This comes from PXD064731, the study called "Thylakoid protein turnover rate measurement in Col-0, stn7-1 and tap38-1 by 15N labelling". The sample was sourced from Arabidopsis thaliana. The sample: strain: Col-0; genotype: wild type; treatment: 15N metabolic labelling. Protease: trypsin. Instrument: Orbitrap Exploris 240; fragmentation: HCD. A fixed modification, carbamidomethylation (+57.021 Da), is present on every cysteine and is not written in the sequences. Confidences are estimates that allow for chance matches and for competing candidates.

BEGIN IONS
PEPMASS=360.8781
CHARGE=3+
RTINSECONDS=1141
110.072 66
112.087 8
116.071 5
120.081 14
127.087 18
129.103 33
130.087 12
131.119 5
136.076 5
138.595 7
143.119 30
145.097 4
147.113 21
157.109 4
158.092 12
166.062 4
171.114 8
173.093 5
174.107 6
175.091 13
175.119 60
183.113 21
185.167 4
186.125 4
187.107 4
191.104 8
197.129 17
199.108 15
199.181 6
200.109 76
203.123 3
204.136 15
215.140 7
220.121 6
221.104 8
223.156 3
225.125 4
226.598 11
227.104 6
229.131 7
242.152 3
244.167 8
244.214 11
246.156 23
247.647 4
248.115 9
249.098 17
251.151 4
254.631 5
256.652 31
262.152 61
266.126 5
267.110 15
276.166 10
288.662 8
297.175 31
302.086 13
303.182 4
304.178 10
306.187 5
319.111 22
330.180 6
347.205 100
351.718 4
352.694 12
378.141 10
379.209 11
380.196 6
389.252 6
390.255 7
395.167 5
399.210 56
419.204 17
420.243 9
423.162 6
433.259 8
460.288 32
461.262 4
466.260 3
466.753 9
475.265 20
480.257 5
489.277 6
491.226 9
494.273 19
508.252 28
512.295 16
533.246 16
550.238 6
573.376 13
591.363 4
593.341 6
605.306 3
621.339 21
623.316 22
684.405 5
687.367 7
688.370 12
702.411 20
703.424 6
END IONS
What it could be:
  LQHELITAR: confident
Modifications: none | Theoretical neutral mass: 1079.6087 Da | Matched intensity: 35% | Order not shown by the fragments: L1-Q2
Identified fragments:
110.072: imm. H
112.087: imm. R-NH3
157.109: y1-H2O
158.092: y1-NH3
174.107: y3++
175.119: y1
225.125: b2-NH3
229.131: y2-NH3
242.152: b2
246.156: y2
254.631: b4++
330.180: y3-NH3
347.205: y3
351.718: y6++
379.209: b3
380.196: internal HEL
395.167: internal QHE
420.243: y7++
460.288: y4
475.265: y8-H2O++
480.257: a4
491.226: b4-NH3
508.252: b4
573.376: y5
593.341: a5
621.339: b5
684.405: y6-H2O
702.411: y6